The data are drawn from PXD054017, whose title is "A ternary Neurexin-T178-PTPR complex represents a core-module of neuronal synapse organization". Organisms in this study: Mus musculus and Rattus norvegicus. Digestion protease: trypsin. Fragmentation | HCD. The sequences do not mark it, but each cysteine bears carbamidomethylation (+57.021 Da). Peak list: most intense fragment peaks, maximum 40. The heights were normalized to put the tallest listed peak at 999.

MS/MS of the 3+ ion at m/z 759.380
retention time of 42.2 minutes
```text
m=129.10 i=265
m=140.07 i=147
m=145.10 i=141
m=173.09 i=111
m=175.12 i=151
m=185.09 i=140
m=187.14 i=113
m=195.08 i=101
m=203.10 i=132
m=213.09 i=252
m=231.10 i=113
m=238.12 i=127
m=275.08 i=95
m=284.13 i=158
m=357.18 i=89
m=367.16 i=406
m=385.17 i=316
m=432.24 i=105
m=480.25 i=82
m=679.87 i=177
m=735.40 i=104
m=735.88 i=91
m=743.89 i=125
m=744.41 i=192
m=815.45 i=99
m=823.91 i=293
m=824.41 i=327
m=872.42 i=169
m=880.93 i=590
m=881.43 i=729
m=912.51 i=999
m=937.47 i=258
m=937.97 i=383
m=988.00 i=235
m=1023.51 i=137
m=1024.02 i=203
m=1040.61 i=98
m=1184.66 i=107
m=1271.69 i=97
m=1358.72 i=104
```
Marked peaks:
175.12 → y1
432.24 → y3
815.45 → y7
912.51 → y8
1040.61 → y9
1184.66 → y11
1271.69 → y12
1358.72 → y13
679.87 → y13(2+)
743.89 → y14(2+)
823.91 → y15(2+)
880.93 → y16(2+)
937.47 → y17(2+)
988.00 → y18(2+)
1023.51 → y19(2+)
231.10 → b2
872.42 → y16-NH3(2+)
213.09 → b2-H2O
284.13 → b3-H2O
385.17 → b4-H2O
203.10 → a2
145.10 → internal-TA-CO
173.09 → internal-TA
275.08 → internal-NC
824.41 → y15(2+) 13C
881.43 → y16(2+) 13C
937.97 → y17(2+) 13C
1024.02 → y19(2+) 13C
Putative peptide: ETATLNCQSSGSKPAAQLAWR
Assignment confidence: 0.99
Modified residues: only the fixed ones; Elemental formula: C95H154N30O33S; Theoretical neutral mass: 2275.1015 Da; Cleavages seen: 14 of 20; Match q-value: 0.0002; Source protein: Cell adhesion molecule 3 (Cadm3, Q1WIM3); Protein's organism: Rattus norvegicus; Observed mass: 2275.118 Da; Order taken from the database: E1-T2, G11-S12, A15-L18, A19-W20